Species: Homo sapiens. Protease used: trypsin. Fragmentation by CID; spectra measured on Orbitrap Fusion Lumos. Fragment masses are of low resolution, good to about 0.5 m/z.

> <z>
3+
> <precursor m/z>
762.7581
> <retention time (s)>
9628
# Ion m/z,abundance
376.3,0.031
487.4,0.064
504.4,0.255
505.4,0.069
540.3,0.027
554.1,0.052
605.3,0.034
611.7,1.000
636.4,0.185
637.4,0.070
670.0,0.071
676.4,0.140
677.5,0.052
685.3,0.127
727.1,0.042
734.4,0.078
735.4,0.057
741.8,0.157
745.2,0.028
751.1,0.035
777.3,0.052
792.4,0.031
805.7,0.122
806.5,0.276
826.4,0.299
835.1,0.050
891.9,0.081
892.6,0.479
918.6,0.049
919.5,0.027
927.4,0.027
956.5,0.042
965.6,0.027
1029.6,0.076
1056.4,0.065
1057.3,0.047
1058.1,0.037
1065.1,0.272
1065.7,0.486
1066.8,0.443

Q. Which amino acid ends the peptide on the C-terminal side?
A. K (lysine).

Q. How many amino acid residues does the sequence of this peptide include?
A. Residues: 14.

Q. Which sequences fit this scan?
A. [TMT6plex]-GFSDK[TMT6plex]LDFLEGDQK[TMT6plex]
Assignment confidence: 99%
Alternative assignments: -

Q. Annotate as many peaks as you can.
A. y1 = 376.3 | y2 = 504.4 | y4 = 676.4 | y7 = 1065.7 | y10++ = 826.4 | b4 = 636.4 | b7++ = 611.7 | b8++ = 685.3 | b9++ = 741.8 | b12++ = 891.9 | y2-NH3 = 487.4 | a5 = 965.6 | b10++ or y5 = 805.7 | y2 iso1 = 505.4 | b4 iso1 = 637.4 | y4 iso1 = 677.5

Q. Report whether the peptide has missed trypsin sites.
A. After K5; 1 in total.

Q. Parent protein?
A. Probable rRNA-processing protein EBP2 (EBNA1BP2, Q99848), residues 205 to 218.

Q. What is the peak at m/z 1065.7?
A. The ion at m/z 1065.7 is y7, corresponding to the last 7 residues (FLEGDQK), charge 1+.